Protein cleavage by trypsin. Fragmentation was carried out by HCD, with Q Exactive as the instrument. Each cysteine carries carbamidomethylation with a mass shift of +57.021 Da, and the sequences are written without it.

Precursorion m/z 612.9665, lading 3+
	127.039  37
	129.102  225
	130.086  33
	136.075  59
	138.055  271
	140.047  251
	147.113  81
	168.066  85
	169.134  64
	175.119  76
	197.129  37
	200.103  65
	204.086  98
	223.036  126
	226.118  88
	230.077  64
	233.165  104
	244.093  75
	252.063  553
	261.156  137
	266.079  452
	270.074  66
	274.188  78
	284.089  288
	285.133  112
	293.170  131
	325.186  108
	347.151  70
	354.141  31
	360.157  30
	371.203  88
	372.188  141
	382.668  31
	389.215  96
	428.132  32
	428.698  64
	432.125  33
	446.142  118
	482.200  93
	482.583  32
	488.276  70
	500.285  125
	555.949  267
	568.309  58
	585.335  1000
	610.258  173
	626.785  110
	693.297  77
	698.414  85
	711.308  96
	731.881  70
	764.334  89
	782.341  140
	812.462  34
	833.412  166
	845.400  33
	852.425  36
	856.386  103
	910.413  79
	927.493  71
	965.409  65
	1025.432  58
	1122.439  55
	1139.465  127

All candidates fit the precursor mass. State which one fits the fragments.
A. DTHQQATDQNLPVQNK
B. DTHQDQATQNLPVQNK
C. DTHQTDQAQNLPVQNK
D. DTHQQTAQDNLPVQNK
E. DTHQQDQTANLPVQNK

Choice D (DTHQQTAQDNLPVQNK).

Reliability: 99%
Assigned peaks: 129.102 y1-H2O, 130.086 y1-NH3, 147.113 y1, 169.134 internal PV-CO, 197.129 internal PV, 200.103 internal AQ, 230.077 internal DN, 244.093 internal QD, 261.156 y2, 293.170 y5^2, 325.186 internal NLP, 347.151 b6-H2O^2, 354.141 b3, 371.203 y3-H2O, 372.188 y3-NH3, 382.668 b7-H2O^2, 389.215 y3, 482.200 b4, 488.276 y4, 568.309 y5-NH3, 585.335 y5, 610.258 b5, 626.785 b11^2, 693.297 b6-H2O, 698.414 y6, 711.308 b6, 764.334 b7-H2O, 782.341 b7, 812.462 y7, 852.425 y15-H2O^2, 910.413 b8, 927.493 y8, 1025.432 b9, 1122.439 b10-NH3, 1139.465 b10